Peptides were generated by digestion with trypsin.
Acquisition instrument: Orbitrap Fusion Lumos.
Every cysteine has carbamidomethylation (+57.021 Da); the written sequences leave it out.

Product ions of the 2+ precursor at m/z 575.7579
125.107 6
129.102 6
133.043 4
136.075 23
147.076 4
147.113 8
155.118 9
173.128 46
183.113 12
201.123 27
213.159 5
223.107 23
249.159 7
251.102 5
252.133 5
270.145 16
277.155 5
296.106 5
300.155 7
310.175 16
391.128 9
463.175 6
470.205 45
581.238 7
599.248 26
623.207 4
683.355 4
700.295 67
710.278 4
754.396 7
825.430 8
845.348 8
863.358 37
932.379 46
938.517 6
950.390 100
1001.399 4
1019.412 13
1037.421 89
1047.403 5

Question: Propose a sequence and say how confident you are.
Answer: LSSYTECYK 0.99

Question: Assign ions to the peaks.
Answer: 129.102 y1-H2O, 133.043 C(cam) immonium, 136.075 Y immonium, 147.113 y1, 173.128 a2, 183.113 b2-H2O, 201.123 b2, 223.107 internal-SY-CO, 251.102 internal-SY, 270.145 b3-H2O, 310.175 y2, 391.128 internal-TEC, 470.205 y3, 581.238 y4-H2O, 599.248 y4, 700.295 y5, 845.348 y6-H2O, 863.358 y6, 932.379 y7-H2O, 950.390 y7, 1019.412 y8-H2O, 1037.421 y8

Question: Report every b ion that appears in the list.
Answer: b2.

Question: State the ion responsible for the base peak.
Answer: What appears at m/z 950.390 is y7, namely the last 7 residues (SYTECYK), charge 1+.

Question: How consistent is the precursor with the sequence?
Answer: The theoretical m/z is 575.7579, which gives an error of 0.0 ppm.